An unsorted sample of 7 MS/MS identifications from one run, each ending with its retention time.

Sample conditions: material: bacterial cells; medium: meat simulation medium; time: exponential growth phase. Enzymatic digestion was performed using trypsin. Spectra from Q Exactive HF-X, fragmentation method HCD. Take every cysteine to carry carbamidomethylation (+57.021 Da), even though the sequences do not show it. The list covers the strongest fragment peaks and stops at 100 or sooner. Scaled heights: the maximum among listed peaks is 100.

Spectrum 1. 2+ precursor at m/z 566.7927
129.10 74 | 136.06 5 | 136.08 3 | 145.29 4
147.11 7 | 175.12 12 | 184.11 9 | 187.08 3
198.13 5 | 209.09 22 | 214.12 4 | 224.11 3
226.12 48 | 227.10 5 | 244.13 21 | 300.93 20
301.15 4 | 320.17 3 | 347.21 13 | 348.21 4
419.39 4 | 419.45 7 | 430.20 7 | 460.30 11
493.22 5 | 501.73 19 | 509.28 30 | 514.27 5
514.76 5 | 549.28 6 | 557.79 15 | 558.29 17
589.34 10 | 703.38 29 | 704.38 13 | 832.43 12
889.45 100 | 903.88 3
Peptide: DKGENELTAR
Estimated confidence: 99%
Labelled peaks: 175.12 [y1] | 187.08 [int(GE)] | 226.12 [b2-H2O] | 227.10 [b2-NH3] | 244.13 [b2] | 301.15 [b3] | 347.21 [y3] | 430.20 [b4] | 460.30 [y4] | 509.28 [y9++] | 557.79 [precursor-H2O++] | 558.29 [precursor-H2O++ 13C] | 589.34 [y5] | 703.38 [y6] | 832.43 [y7] | 889.45 [y8]
tR = 25.4 min

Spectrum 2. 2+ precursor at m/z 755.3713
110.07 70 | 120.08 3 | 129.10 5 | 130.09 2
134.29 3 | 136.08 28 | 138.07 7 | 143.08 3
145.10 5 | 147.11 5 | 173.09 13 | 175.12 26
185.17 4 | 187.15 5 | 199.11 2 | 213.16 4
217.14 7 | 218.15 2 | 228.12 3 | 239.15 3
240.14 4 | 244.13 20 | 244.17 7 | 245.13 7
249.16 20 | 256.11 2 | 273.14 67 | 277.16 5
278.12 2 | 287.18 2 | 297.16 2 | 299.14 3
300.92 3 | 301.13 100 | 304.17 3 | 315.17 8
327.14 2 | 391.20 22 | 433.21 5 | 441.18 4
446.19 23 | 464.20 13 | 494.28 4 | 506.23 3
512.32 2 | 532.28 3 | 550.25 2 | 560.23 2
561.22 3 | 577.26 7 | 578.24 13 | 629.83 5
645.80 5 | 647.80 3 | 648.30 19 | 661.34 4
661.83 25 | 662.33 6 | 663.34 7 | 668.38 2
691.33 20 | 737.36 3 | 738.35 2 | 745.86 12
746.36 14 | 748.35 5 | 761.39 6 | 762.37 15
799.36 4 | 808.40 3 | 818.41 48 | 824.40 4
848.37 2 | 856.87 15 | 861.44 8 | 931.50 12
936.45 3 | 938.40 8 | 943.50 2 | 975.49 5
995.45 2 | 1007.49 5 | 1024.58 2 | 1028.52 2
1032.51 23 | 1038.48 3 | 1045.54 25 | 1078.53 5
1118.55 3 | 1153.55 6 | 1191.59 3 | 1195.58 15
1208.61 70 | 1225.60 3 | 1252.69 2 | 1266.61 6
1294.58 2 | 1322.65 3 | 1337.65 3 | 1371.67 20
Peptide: TAAAYGNVTEVEER
Estimated confidence: 99%
Labelled peaks: 136.08 [imm. Y] | 145.10 [a2] | 173.09 [b2] | 175.12 [y1] | 244.13 [b3] | 287.18 [a4] | 297.16 [b4-H2O] | 304.17 [y2] | 315.17 [b4] | 433.21 [y3] | 532.28 [y4] | 762.37 [y6] | 861.44 [y7] | 975.49 [y8] | 1032.51 [y9] | 1195.58 [y10] | 1266.61 [y11] | 1337.65 [y12]
Apparently also in the isolation window: HYYNIGIAADTDR, 2+, precursor 754.87. Ions: 301.13 [b2] | 391.20 [y3] | 464.20 [b3] | 506.23 [y4] | 577.26 [y5] | 578.24 [b4] | 648.30 [y6] | 691.33 [b5] | 748.35 [b6] | 761.39 [y7] | 818.41 [y8] | 931.50 [y9] | 1045.54 [y10] | 1118.55 [b10] | 1208.61 [y11] | 1371.67 [y12]
tR = 40.0 min

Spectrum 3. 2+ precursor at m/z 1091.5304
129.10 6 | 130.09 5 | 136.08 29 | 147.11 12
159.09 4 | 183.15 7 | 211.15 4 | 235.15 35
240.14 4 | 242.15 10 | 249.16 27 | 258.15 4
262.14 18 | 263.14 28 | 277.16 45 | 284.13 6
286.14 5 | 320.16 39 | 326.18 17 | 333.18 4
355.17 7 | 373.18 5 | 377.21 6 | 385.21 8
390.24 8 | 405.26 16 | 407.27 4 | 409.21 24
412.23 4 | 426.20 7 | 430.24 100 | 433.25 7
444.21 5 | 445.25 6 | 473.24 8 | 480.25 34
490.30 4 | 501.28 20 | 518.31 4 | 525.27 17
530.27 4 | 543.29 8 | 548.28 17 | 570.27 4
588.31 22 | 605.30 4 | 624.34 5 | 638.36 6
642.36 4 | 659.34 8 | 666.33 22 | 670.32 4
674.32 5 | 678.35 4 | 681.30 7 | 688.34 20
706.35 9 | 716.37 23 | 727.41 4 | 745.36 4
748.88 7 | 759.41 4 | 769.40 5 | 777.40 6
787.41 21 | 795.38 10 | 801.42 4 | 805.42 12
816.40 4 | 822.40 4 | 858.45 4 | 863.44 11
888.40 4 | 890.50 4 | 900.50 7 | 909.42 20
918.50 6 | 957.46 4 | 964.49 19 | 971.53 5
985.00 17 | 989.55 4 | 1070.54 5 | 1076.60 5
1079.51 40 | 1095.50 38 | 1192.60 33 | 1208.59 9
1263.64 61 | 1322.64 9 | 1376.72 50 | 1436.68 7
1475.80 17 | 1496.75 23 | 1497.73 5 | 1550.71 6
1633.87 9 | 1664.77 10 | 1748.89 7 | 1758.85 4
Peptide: YLLQNNNNIWNEWAFDK
Estimated confidence: 90%
Labelled peaks: 129.10 [y1-H2O] | 130.09 [y1-NH3] | 136.08 [imm. Y] | 147.11 [y1] | 159.09 [imm. W] | 249.16 [a2] | 262.14 [y2] | 277.16 [b2] | 390.24 [b3] | 409.21 [y3] | 480.25 [y4] | 501.28 [b4-NH3] | 518.31 [b4] | 666.33 [y5] | 795.38 [y6] | 888.40 [y14-NH3++] | 909.42 [y7] | 957.46 [b8-NH3] | 1070.54 [b9-NH3] | 1095.50 [y8] | 1208.59 [y9] | 1322.64 [y10] | 1436.68 [y11] | 1550.71 [y12] | 1664.77 [y13]
Apparently also in the isolation window: YVGLDGTVIAIDTFGASAPGEK, 2+, precursor 1091.07. Ions: 263.14 [b2] | 320.16 [b3] | 333.18 [y3] | 430.24 [y4] | 433.25 [b4] | 548.28 [b5] | 588.31 [y6] | 605.30 [b6] | 659.34 [y7] | 706.35 [b7] | 716.37 [y8] | 805.42 [b8] | 863.44 [y9] | 918.50 [b9] | 964.49 [y10] | 989.55 [b10] | 1079.51 [y11] | 1192.60 [y12] | 1263.64 [y13] | 1376.72 [y14] | 1475.80 [y15] | 1633.87 [y17] | 1748.89 [y18]
tR = 60.3 min

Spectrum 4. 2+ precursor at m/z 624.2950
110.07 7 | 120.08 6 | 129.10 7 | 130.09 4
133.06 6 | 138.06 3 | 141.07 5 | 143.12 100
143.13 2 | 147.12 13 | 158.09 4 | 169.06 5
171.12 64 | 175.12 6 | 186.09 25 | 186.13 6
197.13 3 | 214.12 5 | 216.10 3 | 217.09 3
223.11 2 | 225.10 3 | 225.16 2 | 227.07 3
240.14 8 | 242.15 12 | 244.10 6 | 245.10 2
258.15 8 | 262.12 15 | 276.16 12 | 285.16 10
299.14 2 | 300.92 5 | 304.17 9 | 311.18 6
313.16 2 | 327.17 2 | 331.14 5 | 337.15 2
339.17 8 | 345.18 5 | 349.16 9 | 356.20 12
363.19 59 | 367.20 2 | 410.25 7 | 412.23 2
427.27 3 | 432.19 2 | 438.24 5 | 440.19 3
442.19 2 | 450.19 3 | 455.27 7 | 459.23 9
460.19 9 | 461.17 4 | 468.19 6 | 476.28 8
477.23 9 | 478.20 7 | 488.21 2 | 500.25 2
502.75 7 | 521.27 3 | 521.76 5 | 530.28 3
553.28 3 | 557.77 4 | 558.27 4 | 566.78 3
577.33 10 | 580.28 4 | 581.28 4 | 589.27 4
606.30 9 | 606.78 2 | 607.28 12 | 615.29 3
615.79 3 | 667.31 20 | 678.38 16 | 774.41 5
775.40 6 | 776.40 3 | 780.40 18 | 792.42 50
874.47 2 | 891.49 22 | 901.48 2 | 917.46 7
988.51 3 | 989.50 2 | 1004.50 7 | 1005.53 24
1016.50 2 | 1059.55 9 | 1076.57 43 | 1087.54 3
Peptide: DQSHLSFEER
Estimated confidence: 99%
Labelled peaks: 110.07 [imm. H] | 120.08 [imm. F] | 158.09 [y1-NH3] | 175.12 [y1] | 216.10 [a2] | 227.07 [b2-NH3] | 244.10 [b2] | 304.17 [y2] | 440.19 [a4] | 459.23 [y7++] | 468.19 [b4] | 502.75 [y8++] | 553.28 [a5] | 557.77 [y9-H2O++] | 558.27 [y9-NH3++] | 566.78 [y9++] | 580.28 [y4] | 581.28 [b5] | 615.29 [precursor-H2O++] | 615.79 [precursor-NH3++] | 667.31 [y5] | 780.40 [y6] | 917.46 [y7] | 1004.50 [y8]
Apparently also in the isolation window: AVANVNTTISEK, 2+, precursor 623.84. Ions: 147.12 [y1] | 171.12 [b2] | 242.15 [b3] | 276.16 [y2] | 356.20 [b4] | 363.19 [y3] | 455.27 [b5] | 476.28 [y4] | 577.33 [y5] | 678.38 [y6] | 792.42 [y7] | 891.49 [y8] | 1005.53 [y9] | 1076.57 [y10]
tR = 34.0 min

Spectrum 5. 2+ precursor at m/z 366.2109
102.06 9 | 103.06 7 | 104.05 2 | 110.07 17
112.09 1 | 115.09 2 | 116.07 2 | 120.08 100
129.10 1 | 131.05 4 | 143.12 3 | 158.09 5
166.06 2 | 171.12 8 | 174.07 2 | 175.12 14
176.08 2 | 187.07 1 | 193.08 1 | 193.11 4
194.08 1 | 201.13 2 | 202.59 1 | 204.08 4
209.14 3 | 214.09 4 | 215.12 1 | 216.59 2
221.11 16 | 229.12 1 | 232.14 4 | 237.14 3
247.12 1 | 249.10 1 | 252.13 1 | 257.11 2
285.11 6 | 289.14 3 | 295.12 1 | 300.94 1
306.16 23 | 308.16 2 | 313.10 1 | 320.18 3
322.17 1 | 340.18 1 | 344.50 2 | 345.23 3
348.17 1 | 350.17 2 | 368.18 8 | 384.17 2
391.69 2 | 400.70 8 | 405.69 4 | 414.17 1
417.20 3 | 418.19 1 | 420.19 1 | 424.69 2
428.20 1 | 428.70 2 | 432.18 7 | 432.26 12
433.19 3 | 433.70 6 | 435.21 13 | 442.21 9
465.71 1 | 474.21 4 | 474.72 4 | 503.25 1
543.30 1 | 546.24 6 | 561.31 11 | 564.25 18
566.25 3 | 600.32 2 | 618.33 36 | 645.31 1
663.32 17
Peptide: LGESIGR
Estimated confidence: 99%
Labelled peaks: 102.06 [imm. E] | 112.09 [imm. R-NH3] | 143.12 [a2] | 158.09 [y1-NH3] | 171.12 [b2] | 175.12 [y1] | 215.12 [y2-NH3] | 232.14 [y2] | 345.23 [y3] | 432.26 [y4] | 543.30 [y5-H2O] | 561.31 [y5] | 600.32 [y6-H2O] | 618.33 [y6]
Apparently also in the isolation window: FM(ox)HVEEMR, 3+, precursor 365.50. Ions: 295.12 [b2] | 306.16 [y2] | 432.18 [b3] | 435.21 [y3] | 564.25 [y4] | 663.32 [y5]
tR = 29.6 min

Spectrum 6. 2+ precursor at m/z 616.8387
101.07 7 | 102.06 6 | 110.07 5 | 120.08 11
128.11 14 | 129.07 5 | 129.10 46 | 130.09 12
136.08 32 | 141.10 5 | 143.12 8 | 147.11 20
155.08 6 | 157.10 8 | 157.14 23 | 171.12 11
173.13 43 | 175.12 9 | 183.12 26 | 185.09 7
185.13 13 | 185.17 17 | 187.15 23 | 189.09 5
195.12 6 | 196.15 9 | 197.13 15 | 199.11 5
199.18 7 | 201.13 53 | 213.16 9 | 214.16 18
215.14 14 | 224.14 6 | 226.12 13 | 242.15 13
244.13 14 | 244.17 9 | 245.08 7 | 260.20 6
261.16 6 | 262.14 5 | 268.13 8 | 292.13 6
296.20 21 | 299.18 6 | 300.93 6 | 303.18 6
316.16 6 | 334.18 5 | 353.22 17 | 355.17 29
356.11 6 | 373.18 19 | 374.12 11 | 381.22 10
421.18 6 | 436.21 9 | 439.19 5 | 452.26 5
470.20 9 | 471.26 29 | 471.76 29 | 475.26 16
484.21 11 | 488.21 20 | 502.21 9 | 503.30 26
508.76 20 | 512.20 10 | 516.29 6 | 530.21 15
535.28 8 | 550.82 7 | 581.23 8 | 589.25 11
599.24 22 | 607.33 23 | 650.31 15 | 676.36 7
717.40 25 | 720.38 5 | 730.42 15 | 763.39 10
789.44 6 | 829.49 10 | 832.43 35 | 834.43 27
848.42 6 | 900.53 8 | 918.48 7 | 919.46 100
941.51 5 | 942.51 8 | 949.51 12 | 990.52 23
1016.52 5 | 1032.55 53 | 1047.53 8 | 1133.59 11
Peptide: VTLSDVDSLQR
Estimated confidence: 99%
Labelled peaks: 101.07 [imm. Q] | 173.13 [a2] | 175.12 [y1] | 183.12 [b2-H2O] | 201.13 [b2] | 296.20 [b3-H2O] | 303.18 [y2] | 316.16 [int(LSD)] | 503.30 [y4] | 717.40 [y6] | 832.43 [y7] | 919.46 [y8] | 1032.55 [y9] | 1133.59 [y10]
Apparently also in the isolation window: IGYAVGDAQVIK, 2+, precursor 617.35. Ions: 147.11 [y1] | 171.12 [b2] | 260.20 [y2] | 334.18 [b3] | 730.42 [y7] | 829.49 [y8] | 900.53 [y9]
tR = 43.9 min

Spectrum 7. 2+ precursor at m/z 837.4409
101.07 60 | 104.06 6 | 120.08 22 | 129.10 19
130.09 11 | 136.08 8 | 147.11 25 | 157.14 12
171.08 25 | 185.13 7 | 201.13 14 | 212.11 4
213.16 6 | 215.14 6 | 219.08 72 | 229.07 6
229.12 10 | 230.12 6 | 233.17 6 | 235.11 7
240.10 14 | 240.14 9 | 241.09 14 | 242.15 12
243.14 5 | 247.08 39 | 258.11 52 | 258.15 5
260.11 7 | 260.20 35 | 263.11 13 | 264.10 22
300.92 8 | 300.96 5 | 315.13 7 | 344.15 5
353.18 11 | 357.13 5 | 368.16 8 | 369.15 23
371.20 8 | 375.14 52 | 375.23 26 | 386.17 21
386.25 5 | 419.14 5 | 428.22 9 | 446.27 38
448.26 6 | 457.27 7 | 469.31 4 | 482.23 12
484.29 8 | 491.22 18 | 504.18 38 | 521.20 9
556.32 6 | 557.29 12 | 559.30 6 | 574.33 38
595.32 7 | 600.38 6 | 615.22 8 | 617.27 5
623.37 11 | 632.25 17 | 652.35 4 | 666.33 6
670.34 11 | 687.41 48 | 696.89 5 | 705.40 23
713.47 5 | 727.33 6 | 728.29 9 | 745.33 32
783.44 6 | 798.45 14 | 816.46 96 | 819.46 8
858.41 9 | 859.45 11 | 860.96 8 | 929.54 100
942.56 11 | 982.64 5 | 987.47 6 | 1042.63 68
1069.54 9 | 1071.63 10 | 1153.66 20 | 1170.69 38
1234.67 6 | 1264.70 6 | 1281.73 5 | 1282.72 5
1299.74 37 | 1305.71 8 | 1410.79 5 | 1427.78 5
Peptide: DMQEQLIELQADLK
Estimated confidence: 99%
Labelled peaks: 101.07 [imm. Q] | 104.06 [imm. M] | 129.10 [y1-H2O] | 130.09 [y1-NH3] | 147.11 [y1] | 201.13 [int(DL-CO)] | 215.14 [int(IE-CO)] | 219.08 [a2] | 229.07 [b2-H2O] | 229.12 [int(DL)] | 240.10 [int(QE-H2O)] | 242.15 [int(QL)] | 243.14 [int(IE)] | 247.08 [b2] | 258.11 [int(QE)] | 260.11 [int(MQ)] | 260.20 [y2] | 315.13 [int(QAD)] | 353.18 [int(EQL-H2O)] | 357.13 [b3-H2O] | 368.16 [int(QEQ-H2O)] | 371.20 [int(EQL)] | 375.14 [b3] | 375.23 [y3] | 386.17 [int(QEQ)] | 428.22 [int(LQAD)] | 446.27 [y4] | 469.31 [int(LIEL)] | 484.29 [int(EQLI)] | 504.18 [b4] | 556.32 [y5-H2O] | 574.33 [y5] | 615.22 [b5-NH3] | 632.25 [b5] | 687.41 [y6] | 705.40 [y12-H2O++] | 745.33 [b6] | 798.45 [y7-H2O] | 816.46 [y7] | 858.41 [b7] | 929.54 [y8] | 987.47 [b8] | 1042.63 [y9] | 1153.66 [y10-NH3] | 1170.69 [y10] | 1281.73 [y11-H2O] | 1282.72 [y11-NH3] | 1299.74 [y11]
tR = 59.4 min